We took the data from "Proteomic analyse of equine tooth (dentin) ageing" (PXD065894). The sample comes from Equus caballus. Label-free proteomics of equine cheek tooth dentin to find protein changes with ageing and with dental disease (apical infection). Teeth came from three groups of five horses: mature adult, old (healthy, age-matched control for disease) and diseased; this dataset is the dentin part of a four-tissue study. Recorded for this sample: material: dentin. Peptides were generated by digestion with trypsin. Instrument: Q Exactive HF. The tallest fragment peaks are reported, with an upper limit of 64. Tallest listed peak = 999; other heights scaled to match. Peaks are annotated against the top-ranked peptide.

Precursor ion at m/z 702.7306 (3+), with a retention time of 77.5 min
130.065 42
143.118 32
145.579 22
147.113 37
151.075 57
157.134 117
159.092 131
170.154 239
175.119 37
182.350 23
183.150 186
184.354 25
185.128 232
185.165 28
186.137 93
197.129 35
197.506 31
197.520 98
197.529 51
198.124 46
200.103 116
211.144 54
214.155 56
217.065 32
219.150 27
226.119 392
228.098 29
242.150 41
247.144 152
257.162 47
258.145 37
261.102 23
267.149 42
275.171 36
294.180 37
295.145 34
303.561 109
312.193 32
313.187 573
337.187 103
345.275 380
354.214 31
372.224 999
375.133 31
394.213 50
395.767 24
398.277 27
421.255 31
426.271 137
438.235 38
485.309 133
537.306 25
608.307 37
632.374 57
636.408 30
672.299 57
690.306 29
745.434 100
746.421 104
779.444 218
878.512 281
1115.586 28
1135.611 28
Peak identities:
  147.113 y1
  275.171 y2
  372.224 y3
  485.309 y4
  632.374 y5
  779.444 y6
  878.512 y7
  185.128 b2
  313.187 b3
  426.271 b4
  636.408 b6
  1115.586 b11
  257.162 y2-H2O
  258.145 y2-NH3
  354.214 y3-H2O
  157.134 a2
  398.277 a4
  183.150 LP-CO internal
  198.124 PQ-CO internal
  200.103 AQ internal
  211.144 LP internal
  214.155 QL-CO internal
  219.150 VF-CO internal
  226.119 PQ internal
  242.150 QL internal
  247.144 VF internal
  267.149 FF-CO internal
  294.180 PLT-H2O internal
  295.145 FF internal
  312.193 PLT internal
  394.213 VFF internal
Likeliest peptide: IAQLPLTGSM[Oxidation]SIVFFLPQK (prob. 0.99)
Share of listed intensity explained: 67%; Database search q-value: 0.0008; Measured neutral mass: 2105.170 Da; Residues whose order the peaks leave open: I1-A2, P5-L6, T7-S11